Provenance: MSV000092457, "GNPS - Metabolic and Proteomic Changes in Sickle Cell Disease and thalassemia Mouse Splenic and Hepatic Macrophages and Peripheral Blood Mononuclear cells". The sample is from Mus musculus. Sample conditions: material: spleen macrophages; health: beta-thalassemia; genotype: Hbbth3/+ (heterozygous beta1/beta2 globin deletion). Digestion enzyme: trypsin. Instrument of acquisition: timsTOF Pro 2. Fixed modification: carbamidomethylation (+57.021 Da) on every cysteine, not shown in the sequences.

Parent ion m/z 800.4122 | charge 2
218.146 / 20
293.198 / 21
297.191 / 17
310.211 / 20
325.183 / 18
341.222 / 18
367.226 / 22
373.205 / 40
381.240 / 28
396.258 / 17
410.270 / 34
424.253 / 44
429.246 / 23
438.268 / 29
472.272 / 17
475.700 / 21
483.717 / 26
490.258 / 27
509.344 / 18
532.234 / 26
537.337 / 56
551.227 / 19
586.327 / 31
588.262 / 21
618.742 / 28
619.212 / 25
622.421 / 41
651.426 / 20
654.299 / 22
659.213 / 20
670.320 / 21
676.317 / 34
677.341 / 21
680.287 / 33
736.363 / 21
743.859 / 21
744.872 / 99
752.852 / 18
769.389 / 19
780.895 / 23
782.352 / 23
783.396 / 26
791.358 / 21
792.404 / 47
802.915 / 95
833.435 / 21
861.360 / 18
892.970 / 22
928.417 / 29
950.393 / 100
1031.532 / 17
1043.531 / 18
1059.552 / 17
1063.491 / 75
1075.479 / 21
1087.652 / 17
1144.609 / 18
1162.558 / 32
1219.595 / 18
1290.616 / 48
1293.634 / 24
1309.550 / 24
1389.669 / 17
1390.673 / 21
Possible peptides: {"LPVGAVINCADNTGAK": 0.99}
Modified residues: only the fixed ones
Chemical formula: C67H114N20O23S
Monoisotopic mass: 1598.8086 Da
Precursor error: +0.8 ppm
Matched intensity: 32%
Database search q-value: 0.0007
Protein's organism: Mus musculus
Peptide ends: one end was not made by the enzyme
Residues whose order the peaks leave open: N8-C9, A10-D11, N12-G14, A15-K16
Identified fragments: 218.146 [y2], 490.258 [y5], 676.317 [y7], 950.393 [y9], 475.700 [y9 2+], 1162.558 [y11], 1290.616 [y13], 1389.669 [y14], 743.859 [y15 2+], 310.211 [b3], 367.226 [b4], 438.268 [b5], 537.337 [b6], 588.262 [y6-NH3], 410.270 [a5], 509.344 [a6], 325.183 [internal PVGA], 424.253 [internal PVGAV], 1390.673 [y14 13C]